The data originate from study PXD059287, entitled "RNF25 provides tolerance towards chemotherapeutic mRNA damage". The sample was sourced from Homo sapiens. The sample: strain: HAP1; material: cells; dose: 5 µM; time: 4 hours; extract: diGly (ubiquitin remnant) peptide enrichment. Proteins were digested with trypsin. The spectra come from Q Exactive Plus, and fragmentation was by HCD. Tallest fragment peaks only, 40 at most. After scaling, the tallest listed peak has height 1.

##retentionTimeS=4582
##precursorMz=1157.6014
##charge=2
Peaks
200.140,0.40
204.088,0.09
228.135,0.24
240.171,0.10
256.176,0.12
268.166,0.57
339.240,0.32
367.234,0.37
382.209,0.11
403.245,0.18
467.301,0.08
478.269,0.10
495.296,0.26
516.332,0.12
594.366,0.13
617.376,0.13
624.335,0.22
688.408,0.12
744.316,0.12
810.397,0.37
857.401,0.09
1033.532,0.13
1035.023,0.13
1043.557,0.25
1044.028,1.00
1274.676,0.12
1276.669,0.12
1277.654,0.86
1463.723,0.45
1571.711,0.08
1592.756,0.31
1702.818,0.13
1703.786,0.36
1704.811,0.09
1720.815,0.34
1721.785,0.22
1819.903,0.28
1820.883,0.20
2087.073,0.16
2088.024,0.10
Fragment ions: 200.140: a2 | 228.135: b2 | 256.176: y2 | 268.166: int. LPG | 367.234: int. PGLV | 382.209: b4 | 403.245: y3 | 467.301: a5 | 478.269: b5-NH3 | 495.296: b5 | 516.332: y4 | 594.366: b6 | 617.376: y5 | 624.335: int. PGLVQE | 688.408: y6 | 1033.532: y9 | 1035.023: y19-H2O++ | 1044.028: y19++ | 1277.654: y11 | 1463.723: y13 | 1592.756: y14 | 1702.818: y15-H2O | 1703.786: y15-NH3 | 1720.815: y15 | 1819.903: y16 | 2087.073: y19
Shortlist: {"NLPGLVQEGEPFSEEATLFTK[+8.0142]": "90%"}
Chemical formula: C98[13C]6H160N22[15N]2O35; Precursor error: +11.3 ppm; Protein: Staphylococcal nuclease domain-containing protein 1 (SND1, Q7KZF4); Position in protein: 566-586; Organism: Homo sapiens; Observed mass: 2313.188 Da; Residues whose order the peaks leave open: N1-L2, P3-G4, G9-E10, P11-F12, S13-E15, T20-K21